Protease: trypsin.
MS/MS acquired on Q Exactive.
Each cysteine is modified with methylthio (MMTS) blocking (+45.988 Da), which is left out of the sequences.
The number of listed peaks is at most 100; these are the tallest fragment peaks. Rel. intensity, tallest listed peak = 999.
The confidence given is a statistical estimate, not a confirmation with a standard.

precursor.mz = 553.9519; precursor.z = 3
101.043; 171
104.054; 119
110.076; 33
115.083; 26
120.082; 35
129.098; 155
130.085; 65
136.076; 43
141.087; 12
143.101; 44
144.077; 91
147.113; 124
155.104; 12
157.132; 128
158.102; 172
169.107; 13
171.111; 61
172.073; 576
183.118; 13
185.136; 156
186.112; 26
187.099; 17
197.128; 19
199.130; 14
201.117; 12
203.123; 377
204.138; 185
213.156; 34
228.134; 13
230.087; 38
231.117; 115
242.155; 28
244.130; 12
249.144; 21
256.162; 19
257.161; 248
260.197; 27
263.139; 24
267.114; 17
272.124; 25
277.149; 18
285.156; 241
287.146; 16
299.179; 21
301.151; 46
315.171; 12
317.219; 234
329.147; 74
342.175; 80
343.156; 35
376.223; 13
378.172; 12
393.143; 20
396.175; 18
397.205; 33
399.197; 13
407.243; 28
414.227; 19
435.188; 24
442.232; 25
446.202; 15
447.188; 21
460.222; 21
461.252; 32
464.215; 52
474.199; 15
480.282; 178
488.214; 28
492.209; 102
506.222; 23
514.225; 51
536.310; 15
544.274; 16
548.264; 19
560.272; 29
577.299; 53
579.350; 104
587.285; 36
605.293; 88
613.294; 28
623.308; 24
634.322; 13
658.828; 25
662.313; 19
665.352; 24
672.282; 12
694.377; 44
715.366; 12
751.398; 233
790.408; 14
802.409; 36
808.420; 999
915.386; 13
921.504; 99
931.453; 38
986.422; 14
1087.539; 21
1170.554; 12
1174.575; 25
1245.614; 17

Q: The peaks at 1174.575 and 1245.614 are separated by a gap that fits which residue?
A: The gap amounts to 71.039; the matching residue is alanine (A) at residue mass 71.037.

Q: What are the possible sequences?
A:
* MVLAASGVEHEEFLK (confidence 0.99)

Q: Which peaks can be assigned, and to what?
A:
- y1 +K, 147.113
- y2 +L, 260.197
- y3^2 +F, 204.138
- y4 +E, 536.310
- y5 +E, 665.352
- y6 +H, 802.409
- y7 +E, 931.453
- y9 +GV, 1087.539
- y9^2, 544.274
- y10 +S, 1174.575
- y11 +A, 1245.614
- y11^2, 623.308
- y12^2 +A, 658.828
- y13^2 +L, 715.366
- b2 +MV, 231.117
- y1-17, 130.085
- a2, 203.123
- M immonium, 104.054
- F immonium, 120.082

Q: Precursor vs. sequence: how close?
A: Calculation gives m/z 553.9519, hence an error of 0.0 ppm.

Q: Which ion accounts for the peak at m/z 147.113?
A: m/z 147.113 is y1: the last residue (K), charge 1+.